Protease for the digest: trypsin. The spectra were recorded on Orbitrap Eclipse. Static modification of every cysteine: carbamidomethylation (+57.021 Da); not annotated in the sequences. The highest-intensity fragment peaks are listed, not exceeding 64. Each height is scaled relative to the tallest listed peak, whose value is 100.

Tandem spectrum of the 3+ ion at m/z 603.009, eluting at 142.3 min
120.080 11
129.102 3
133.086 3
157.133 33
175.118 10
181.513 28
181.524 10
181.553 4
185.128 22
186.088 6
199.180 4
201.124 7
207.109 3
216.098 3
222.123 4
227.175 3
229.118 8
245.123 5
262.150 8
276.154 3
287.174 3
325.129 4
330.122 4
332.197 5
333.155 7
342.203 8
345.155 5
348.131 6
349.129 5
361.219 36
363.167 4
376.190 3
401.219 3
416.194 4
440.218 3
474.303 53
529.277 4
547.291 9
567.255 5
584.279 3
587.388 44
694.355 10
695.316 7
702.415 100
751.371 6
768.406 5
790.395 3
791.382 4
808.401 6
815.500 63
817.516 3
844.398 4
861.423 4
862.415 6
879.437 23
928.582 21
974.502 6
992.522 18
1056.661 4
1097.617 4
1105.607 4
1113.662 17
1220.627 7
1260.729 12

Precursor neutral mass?
By the relation M = (m/z − 1.00728) × 3, M is 1806.005 Da.

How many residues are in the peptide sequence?
16 residues.

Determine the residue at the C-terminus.
R, that is, arginine.

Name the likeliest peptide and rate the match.
AIFSQFGQILDILVSR
Estimated confidence: confident, 99%

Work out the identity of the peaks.
120.080 → immonium F
157.133 → a2
175.118 → y1
185.128 → b2
186.088 → int(GQ)
199.180 → int(IL-CO)
201.124 → int(LD-CO)
216.098 → int(SQ)
227.175 → int(IL)
229.118 → int(LD)
245.123 → y2-NH3
262.150 → y2
332.197 → b3
333.155 → int(QFG)
342.203 → int(ILD)
345.155 → int(FSQ-H2O)
361.219 → y3
363.167 → int(FSQ)
401.219 → b4-H2O
474.303 → y4
529.277 → b5-H2O
547.291 → b5
587.388 → y5
694.355 → b6
702.415 → y6
751.371 → b7
815.500 → y7
861.423 → b8-H2O
862.415 → b8-NH3
879.437 → b8
928.582 → y8
974.502 → b9-H2O
992.522 → b9
1105.607 → b10
1113.662 → y10
1220.627 → b11
1260.729 → y11

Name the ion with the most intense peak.
The ion observed at m/z 702.415 is y6. It represents the last 6 residues (DILVSR), charge 1+.

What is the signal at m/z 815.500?
That peak, m/z 815.500, is y7: the last 7 residues (LDILVSR), charge 1+.